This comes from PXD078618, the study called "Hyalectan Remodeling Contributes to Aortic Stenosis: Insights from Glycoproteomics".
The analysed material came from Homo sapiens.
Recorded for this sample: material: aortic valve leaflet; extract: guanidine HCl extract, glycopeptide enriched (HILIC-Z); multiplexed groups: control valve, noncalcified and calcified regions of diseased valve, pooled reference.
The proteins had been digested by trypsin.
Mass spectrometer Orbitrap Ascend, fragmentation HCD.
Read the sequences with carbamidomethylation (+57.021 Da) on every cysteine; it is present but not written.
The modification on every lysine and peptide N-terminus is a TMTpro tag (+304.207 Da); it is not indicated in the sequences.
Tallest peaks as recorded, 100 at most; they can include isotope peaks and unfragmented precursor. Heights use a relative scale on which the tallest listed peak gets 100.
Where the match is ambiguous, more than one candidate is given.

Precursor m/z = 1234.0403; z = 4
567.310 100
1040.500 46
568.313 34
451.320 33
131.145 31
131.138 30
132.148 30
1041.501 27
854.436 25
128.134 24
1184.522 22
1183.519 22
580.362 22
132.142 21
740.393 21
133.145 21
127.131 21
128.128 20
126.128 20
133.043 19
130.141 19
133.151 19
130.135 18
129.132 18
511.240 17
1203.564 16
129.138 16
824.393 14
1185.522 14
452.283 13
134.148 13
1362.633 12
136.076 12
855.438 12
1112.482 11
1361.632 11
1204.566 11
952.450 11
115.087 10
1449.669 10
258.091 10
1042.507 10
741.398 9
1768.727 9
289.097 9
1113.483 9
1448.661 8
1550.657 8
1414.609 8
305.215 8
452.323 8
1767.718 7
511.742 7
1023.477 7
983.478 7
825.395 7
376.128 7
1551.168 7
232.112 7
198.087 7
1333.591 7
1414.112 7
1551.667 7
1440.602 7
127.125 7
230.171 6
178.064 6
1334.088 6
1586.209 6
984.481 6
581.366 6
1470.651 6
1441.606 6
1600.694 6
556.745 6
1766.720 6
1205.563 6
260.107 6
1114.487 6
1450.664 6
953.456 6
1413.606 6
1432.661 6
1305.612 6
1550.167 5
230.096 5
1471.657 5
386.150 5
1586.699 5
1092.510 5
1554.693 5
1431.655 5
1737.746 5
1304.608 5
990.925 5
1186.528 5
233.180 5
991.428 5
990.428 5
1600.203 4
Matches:
  FDPCQCAPCPNN[+0.9840]GRPTLSGTECLCVCQSGTYGENCEK, 80%
  FDPCQCAPCPN[+0.9840]NGRPTLSGTECLCVCQSGTYGENCEK, 15%
The fragments leave the site open.
Organism: Homo sapiens | Precursor neutral mass: 4932.132 Da
Marked peaks, assuming the first:
- 126.128: reporter
- 127.125: reporter
- 127.131: reporter
- 128.128: reporter
- 128.134: reporter
- 129.132: reporter
- 129.138: reporter
- 130.135: reporter
- 130.141: reporter
- 131.138: reporter
- 131.145: reporter
- 132.142: reporter
- 132.148: reporter
- 133.043: immonium C(cam)
- 133.145: reporter
- 133.151: reporter
- 134.148: reporter
- 136.076: immonium Y
- 230.096: internal-PC-CO
- 232.112: internal-CV-CO
- 258.091: internal-PC
- 260.107: internal-CV
- 289.097: internal-CQ
- 305.215: whole tag
- 376.128: internal-CQS
- 386.150: internal-PCQ
- 451.320: y(1)
- 452.283: b(1)
- 452.323: y(1) M+1
- 567.310: b(2)
- 568.313: b(2) M+1
- 580.362: y(2)
- 581.366: y(2) M+1
- 740.393: y(3)
- 741.398: y(3) M+1
- 824.393: b(4)
- 825.395: b(4) M+1
- 854.436: y(4)
- 855.438: y(4) M+1
- 952.450: b(5)
- 953.456: b(5) M+1
- 983.478: y(5)
- 984.481: y(5) M+1
- 990.428: b(14)(2+)
- 990.925: b(14)(2+) M+1
- 991.428: b(14)(2+) M+2
- 1023.477: y(6)-NH3
- 1040.500: y(6)
- 1041.501: y(6) M+1
- 1042.507: y(6) M+2
- 1112.482: b(6)
- 1113.483: b(6) M+1
- 1114.487: b(6) M+2
- 1183.519: b(7)
- 1184.522: b(7) M+1
- 1185.522: b(7) M+2
- 1186.528: b(7) M+3
- 1203.564: y(7)
- 1204.566: y(7) M+1
- 1205.563: y(7) M+2
- 1304.608: y(8)
- 1305.612: y(8) M+1
- 1361.632: y(9)
- 1362.633: y(9) M+1
- 1440.602: b(9)
- 1441.606: b(9) M+1
- 1448.661: y(10)
- 1449.669: y(10) M+1
- 1450.664: y(10) M+2
- 1766.720: b(12)
- 1767.718: b(12) M+1
- 1768.727: b(12) M+2